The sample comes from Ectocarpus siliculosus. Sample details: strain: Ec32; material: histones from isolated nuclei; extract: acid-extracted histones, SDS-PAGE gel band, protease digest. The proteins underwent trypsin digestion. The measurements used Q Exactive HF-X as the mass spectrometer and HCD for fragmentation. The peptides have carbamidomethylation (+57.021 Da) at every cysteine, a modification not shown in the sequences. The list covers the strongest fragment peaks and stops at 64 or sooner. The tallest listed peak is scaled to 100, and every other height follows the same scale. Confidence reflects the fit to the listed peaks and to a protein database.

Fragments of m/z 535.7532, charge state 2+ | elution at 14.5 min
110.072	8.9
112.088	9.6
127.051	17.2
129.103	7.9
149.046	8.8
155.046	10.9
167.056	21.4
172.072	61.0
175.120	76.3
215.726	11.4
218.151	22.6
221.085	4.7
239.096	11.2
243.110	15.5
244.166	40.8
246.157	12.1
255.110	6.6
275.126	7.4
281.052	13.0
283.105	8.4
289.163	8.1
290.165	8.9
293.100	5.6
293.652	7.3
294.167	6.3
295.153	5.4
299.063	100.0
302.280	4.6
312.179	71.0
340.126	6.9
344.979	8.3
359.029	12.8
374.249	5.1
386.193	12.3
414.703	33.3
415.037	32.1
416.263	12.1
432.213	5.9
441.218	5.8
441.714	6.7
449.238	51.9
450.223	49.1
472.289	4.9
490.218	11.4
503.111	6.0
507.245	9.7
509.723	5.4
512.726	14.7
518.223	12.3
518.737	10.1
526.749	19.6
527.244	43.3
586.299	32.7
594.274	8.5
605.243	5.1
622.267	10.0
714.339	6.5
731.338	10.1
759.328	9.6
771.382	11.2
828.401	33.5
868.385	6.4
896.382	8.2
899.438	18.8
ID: GNAGGQHHHR (almost certain, 99%)
Molecular formula: C42H63N21O13
Theoretical neutral mass: 1069.4914 Da
Backbone bonds with an ion: 8 of 9
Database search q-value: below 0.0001
Protein: Large ribosomal subunit protein uL15/eL18 domain-containing protein (Esi_0032_0042, D7FX12)
Peak identities: 175.120 is y1 | 312.179 is y2 | 172.072 is b2 | 449.238 is y3 | 450.223 is y8^2+ | 527.244 is precursor-NH3^2+ | 828.401 is y7 | 414.703 is y7^2+ | 586.299 is y4 | 526.749 is precursor-H2O^2+ | 899.438 is y8 | 243.110 is b3 | 386.193 is y6^2+ | 771.382 is y6 | 155.046 is b2-NH3 | 731.338 is a8 | 622.267 is b7 | 507.245 is y9^2+ | 112.088 is imm R-NH3 | 759.328 is b8 | 110.072 is imm H | 594.274 is a7 | 283.105 is b4-NH3 | 896.382 is b9 | 275.126 is int. HH | 340.126 is b5-NH3 | 441.714 is y8-NH3^2+ | 294.167 is y2-H2O | 432.213 is y3-NH3 | 295.153 is y2-NH3 | 605.243 is b7-NH3